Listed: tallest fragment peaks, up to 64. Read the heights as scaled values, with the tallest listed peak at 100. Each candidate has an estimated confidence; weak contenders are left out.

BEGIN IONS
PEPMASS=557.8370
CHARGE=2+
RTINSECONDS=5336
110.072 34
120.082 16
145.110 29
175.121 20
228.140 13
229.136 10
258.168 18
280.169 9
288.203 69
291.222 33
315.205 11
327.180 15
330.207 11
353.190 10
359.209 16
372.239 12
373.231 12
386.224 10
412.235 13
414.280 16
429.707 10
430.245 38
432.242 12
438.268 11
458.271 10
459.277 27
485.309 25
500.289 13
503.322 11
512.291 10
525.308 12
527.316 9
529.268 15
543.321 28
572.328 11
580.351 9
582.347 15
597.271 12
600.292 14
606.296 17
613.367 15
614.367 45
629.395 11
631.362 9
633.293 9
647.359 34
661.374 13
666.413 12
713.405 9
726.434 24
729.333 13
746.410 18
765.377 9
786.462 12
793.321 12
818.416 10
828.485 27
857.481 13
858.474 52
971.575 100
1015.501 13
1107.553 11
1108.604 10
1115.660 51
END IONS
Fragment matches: 175.121 y1 | 288.203 y2 | 857.481 y8 | 372.239 b3 | 613.367 b5 | 145.110 intact tag
Best match: (itraq4)-LGGLQVDLR (confidence 0.90)
Modifications: an iTRAQ 4-plex tag on the N-terminus; Calculated monoisotopic mass: 1113.6628 Da; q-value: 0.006; Measured neutral mass: 1113.659 Da

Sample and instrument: Species: Acidithiobacillus ferrooxidans ATCC 53993. Conditions of this sample: strain: ATCC 53993; material: cells; itraq mix: control (114), adapted to 100 mM CdSO4 (115), 60 min shock in 75 mM CdSO4 (116). Proteins were cut into peptides with trypsin. The data come from TripleTOF 5600.